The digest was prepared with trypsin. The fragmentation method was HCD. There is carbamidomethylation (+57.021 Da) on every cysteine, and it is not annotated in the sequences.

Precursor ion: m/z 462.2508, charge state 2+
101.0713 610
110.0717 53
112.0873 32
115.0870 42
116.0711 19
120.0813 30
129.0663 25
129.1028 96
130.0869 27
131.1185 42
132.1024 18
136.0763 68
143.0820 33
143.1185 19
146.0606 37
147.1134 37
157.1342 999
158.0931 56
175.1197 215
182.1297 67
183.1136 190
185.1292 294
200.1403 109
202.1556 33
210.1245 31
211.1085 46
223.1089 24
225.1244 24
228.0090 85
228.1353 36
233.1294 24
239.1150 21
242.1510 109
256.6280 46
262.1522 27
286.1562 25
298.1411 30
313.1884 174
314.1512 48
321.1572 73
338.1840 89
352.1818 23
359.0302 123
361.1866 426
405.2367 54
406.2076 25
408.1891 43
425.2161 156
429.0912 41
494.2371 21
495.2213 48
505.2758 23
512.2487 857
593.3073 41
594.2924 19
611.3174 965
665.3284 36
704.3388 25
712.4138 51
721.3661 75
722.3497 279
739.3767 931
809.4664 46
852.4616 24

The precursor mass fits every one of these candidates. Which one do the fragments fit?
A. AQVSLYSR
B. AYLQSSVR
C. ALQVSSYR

Selected: C, ALQVSSYR. Ion matches (b and y): 4 for A, 2 for B and 10 for C.

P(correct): 99%
Ion assignments:
157.1342	a2
611.3174	y5
739.3767	y6
512.2487	y4
101.0713	Imm-Q
361.1866	y6-H2O++
185.1292	b2
722.3497	y6-NH3
175.1197	y1
313.1884	b3
425.2161	y3
242.1510	int. LQ
200.1403	int. QV-CO
338.1840	y2
721.3661	y6-H2O
321.1572	y2-NH3
136.0763	Imm-Y
158.0931	y1-NH3
495.2213	y4-NH3
256.6280	y4++
408.1891	y3-NH3
593.3073	y5-H2O
228.1353	int. QV
112.0873	Imm-R-NH3
852.4616	y7
494.2371	y4-H2O
594.2924	y5-NH3